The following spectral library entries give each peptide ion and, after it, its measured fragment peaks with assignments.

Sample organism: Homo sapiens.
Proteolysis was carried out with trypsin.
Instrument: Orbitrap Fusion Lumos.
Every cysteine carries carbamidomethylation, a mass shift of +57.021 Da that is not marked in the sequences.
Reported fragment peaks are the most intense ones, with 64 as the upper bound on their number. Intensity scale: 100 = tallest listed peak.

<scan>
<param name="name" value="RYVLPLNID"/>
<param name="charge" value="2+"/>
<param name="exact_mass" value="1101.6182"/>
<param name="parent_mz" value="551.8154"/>
<mzs>120.080 129.065 129.102 147.112 159.091 169.133 175.118 183.112 183.149 185.165 195.076 197.128 200.139 211.144 212.102 223.071 228.134 231.097 240.097 241.082 247.128 251.121 253.117 297.119 315.192 325.187 344.172 350.182 351.166 361.198 368.192 369.177 391.245 396.188 397.174 419.240 474.278 485.299 504.330 508.267 532.324 543.291 554.282 571.307 575.329 577.290 578.287 595.299 615.348 688.415 690.371 708.382 714.465 742.461 807.452 823.443 828.507 839.477 844.505 856.503 864.471 889.516 954.542 1033.569</mzs>
<intensities>6.7 4.1 23.3 2.3 2.4 7.3 13.3 2.8 3.3 2.3 2.6 2.7 18.6 3.5 4.4 2.7 5.8 2.8 17.3 2.4 10.6 3.3 2.3 30.0 7.5 15.7 7.1 7.9 9.5 10.4 37.6 4.7 2.3 17.9 2.4 5.8 2.5 2.2 9.5 14.3 57.2 2.4 5.2 2.1 9.3 2.3 2.3 63.1 8.6 16.1 6.3 100.0 7.7 25.7 5.2 2.7 10.0 4.2 7.9 91.6 18.8 2.4 2.9 3.8</intensities>
<assignment>"" "" "" "" "" "" "" "" "" "" "" "" "" "" "" "" "" "" "" "" "y(2)" "" "" "" "b(5)^2" "PLN internal" "" "" "" "" "" "" "a(3)" "" "" "b(3)" "" "b(8)^2" "a(4)" "" "b(4)" "" "y(5)-17" "y(5)" "" "" "" "" "" "" "" "" "a(6)" "b(6)" "" "" "a(7)" "b(7)-17" "" "b(7)" "" "" "" ""</assignment>
</scan>
Certainty: 0.99

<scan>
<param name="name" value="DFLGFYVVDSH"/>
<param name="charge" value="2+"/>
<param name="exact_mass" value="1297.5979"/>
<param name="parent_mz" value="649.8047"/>
<mzs>120.081 136.075 153.980 156.077 159.919 178.220 183.150 192.752 201.123 211.143 215.138 222.878 229.118 234.601 235.107 243.108 263.102 282.987 327.970 344.180 358.137 400.618 457.204 551.703 719.335 923.429 1037.498</mzs>
<intensities>35.4 18.6 12.8 24.2 11.8 60.1 18.3 13.4 16.0 16.4 18.2 13.8 35.3 14.6 100.0 43.0 58.7 16.5 14.0 20.4 21.8 16.1 32.5 18.1 20.2 41.6 17.4</intensities>
<assignment>"imm F" "imm Y" "" "y(1)" "" "" "" "" "" "" "" "" "" "" "a(2)" "y(2)" "b(2)" "" "" "" "y(3)" "" "y(4)" "" "y(6)" "y(8)" ""</assignment>
</scan>
Certainty: 0.99